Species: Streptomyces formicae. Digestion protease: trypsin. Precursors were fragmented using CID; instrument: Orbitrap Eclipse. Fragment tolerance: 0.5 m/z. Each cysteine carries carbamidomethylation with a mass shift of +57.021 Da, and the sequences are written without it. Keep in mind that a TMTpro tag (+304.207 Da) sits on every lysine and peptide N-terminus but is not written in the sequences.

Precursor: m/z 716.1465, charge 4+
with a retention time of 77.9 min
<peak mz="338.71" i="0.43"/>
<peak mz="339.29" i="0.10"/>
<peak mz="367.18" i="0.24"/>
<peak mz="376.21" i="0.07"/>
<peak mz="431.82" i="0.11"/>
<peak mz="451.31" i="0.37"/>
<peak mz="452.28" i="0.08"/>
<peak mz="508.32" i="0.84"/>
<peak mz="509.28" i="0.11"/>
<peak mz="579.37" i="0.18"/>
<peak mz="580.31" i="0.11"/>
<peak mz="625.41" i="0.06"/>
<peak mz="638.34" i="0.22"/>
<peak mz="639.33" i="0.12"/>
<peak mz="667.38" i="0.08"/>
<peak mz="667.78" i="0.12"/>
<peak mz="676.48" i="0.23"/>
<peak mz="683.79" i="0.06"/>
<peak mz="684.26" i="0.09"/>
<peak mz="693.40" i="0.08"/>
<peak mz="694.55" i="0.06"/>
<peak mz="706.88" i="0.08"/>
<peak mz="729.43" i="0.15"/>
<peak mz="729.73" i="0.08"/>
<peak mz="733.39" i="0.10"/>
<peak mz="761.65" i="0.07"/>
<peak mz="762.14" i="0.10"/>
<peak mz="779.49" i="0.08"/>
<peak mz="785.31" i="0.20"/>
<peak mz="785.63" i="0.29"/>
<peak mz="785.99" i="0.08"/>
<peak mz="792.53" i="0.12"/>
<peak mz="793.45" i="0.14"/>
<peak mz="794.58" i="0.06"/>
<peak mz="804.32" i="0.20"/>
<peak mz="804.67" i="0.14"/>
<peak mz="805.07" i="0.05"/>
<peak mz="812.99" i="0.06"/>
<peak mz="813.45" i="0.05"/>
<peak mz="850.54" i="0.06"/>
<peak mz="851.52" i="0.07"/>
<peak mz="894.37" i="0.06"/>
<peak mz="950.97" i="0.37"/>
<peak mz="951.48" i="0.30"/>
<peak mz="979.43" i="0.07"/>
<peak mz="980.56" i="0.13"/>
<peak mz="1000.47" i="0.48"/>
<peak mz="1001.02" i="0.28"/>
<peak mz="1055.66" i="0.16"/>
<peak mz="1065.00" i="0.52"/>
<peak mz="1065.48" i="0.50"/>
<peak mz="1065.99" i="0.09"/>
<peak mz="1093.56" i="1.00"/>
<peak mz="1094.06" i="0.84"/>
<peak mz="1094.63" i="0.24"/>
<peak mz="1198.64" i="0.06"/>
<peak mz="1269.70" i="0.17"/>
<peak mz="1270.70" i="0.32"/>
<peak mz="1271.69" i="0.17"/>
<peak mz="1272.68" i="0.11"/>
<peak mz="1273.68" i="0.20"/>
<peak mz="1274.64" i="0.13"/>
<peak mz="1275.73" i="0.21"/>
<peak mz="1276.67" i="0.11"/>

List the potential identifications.
* YVVQNTDIGDLHQIVEGPAGK (prob. 99%)

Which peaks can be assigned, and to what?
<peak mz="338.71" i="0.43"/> y4++
<peak mz="339.29" i="0.10"/> unassigned
<peak mz="367.18" i="0.24"/> y5++
<peak mz="376.21" i="0.07"/> unassigned
<peak mz="431.82" i="0.11"/> y6++
<peak mz="451.31" i="0.37"/> y1
<peak mz="452.28" i="0.08"/> y1 isotope
<peak mz="508.32" i="0.84"/> y2
<peak mz="509.28" i="0.11"/> y2 isotope
<peak mz="579.37" i="0.18"/> y3
<peak mz="580.31" i="0.11"/> unassigned
<peak mz="625.41" i="0.06"/> unassigned
<peak mz="638.34" i="0.22"/> a3
<peak mz="639.33" i="0.12"/> unassigned
<peak mz="667.38" i="0.08"/> unassigned
<peak mz="667.78" i="0.12"/> unassigned
<peak mz="676.48" i="0.23"/> y4
<peak mz="683.79" i="0.06"/> unassigned
<peak mz="684.26" i="0.09"/> unassigned
<peak mz="693.40" i="0.08"/> unassigned
<peak mz="694.55" i="0.06"/> unassigned
<peak mz="706.88" i="0.08"/> unassigned
<peak mz="729.43" i="0.15"/> unassigned
<peak mz="729.73" i="0.08"/> unassigned
<peak mz="733.39" i="0.10"/> y5
<peak mz="761.65" i="0.07"/> unassigned
<peak mz="762.14" i="0.10"/> b11++
<peak mz="779.49" i="0.08"/> unassigned
<peak mz="785.31" i="0.20"/> unassigned
<peak mz="785.63" i="0.29"/> unassigned
<peak mz="785.99" i="0.08"/> unassigned
<peak mz="792.53" i="0.12"/> unassigned
<peak mz="793.45" i="0.14"/> unassigned
<peak mz="794.58" i="0.06"/> unassigned
<peak mz="804.32" i="0.20"/> unassigned
<peak mz="804.67" i="0.14"/> unassigned
<peak mz="805.07" i="0.05"/> unassigned
<peak mz="812.99" i="0.06"/> y13++
<peak mz="813.45" i="0.05"/> unassigned
<peak mz="850.54" i="0.06"/> unassigned
<peak mz="851.52" i="0.07"/> unassigned
<peak mz="894.37" i="0.06"/> b13++
<peak mz="950.97" i="0.37"/> b14++
<peak mz="951.48" i="0.30"/> unassigned
<peak mz="979.43" i="0.07"/> unassigned
<peak mz="980.56" i="0.13"/> unassigned
<peak mz="1000.47" i="0.48"/> b15++
<peak mz="1001.02" i="0.28"/> unassigned
<peak mz="1055.66" i="0.16"/> unassigned
<peak mz="1065.00" i="0.52"/> b16++
<peak mz="1065.48" i="0.50"/> unassigned
<peak mz="1065.99" i="0.09"/> unassigned
<peak mz="1093.56" i="1.00"/> b17++
<peak mz="1094.06" i="0.84"/> unassigned
<peak mz="1094.63" i="0.24"/> unassigned
<peak mz="1198.64" i="0.06"/> unassigned
<peak mz="1269.70" i="0.17"/> unassigned
<peak mz="1270.70" i="0.32"/> unassigned
<peak mz="1271.69" i="0.17"/> unassigned
<peak mz="1272.68" i="0.11"/> unassigned
<peak mz="1273.68" i="0.20"/> unassigned
<peak mz="1274.64" i="0.13"/> unassigned
<peak mz="1275.73" i="0.21"/> unassigned
<peak mz="1276.67" i="0.11"/> unassigned

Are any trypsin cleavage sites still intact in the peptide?
No missed cleavages.

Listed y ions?
y1, y2, y3, y4, y5, y6 and y13.